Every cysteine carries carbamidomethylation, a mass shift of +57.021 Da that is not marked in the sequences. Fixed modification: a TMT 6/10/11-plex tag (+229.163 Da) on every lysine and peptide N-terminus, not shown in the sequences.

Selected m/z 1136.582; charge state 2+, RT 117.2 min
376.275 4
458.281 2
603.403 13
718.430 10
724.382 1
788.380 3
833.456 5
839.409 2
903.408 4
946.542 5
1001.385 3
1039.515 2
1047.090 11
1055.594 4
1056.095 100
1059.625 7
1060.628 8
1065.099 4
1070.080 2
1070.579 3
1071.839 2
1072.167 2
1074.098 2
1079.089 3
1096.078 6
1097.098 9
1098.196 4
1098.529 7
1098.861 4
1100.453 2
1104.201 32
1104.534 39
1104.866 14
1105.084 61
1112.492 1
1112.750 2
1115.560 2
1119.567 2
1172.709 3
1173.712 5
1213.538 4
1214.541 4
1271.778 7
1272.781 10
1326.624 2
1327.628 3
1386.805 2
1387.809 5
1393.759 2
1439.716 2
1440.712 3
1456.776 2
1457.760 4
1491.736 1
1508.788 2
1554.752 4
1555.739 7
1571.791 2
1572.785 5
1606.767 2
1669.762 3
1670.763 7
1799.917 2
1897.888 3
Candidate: VEM[+15.9949]NS[+79.9663]DVILLDDNIK
P(correct): 99%
Modified residues: oxidation on M3 and phosphorylation on S5 | Chemical formula: C89[13C]8H165N20[15N]2O35PS | Calculated mass: 2271.1475 Da | Explained intensity: 24% | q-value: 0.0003 | Source protein: Putative histone-lysine N-methyltransferase 1 (SET1, C6KTD2) | Protein positions: 2925-2939 | Species: Plasmodium falciparum | Precursor neutral mass: 2271.149 Da
Peaks accounted for:
ion	m/z
y3	603.403
y9 iso1	1272.781
y4	718.430
y7 iso1	1060.628
y7	1059.625
y9	1271.778
y5	833.456
y6	946.542
y8 iso1	1173.712
b8 iso1	1214.541
y1	376.275
b6-98	903.408
b8	1213.538
y8	1172.709
b10 iso1	1440.712
b6	1001.385
b5-98	788.380
b12	1669.762
y10	1386.805
b10	1439.716
b7	1100.453
b2	458.281
b12-98	1571.791
b9	1326.624
b8-98	1115.560

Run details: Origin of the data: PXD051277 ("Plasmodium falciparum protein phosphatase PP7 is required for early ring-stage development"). Origin (species): Plasmodium falciparum 3D7. Experimental condition: strain: 3D7 DiCre PP7-HA:loxP; material: schizonts (saponin-lysed parasite pellet); medium: RPMI 1640 with Albumax II in human erythrocytes; extract: SMOAC phosphopeptide enrichment, basic reversed-phase fractionation; tmt channels: vehicle (DMSO) vs rapamycin-induced PP7 disruption, 5 each; fraction: fraction 4. Peptides were generated by digestion with trypsin. Acquired on Orbitrap Eclipse with CID.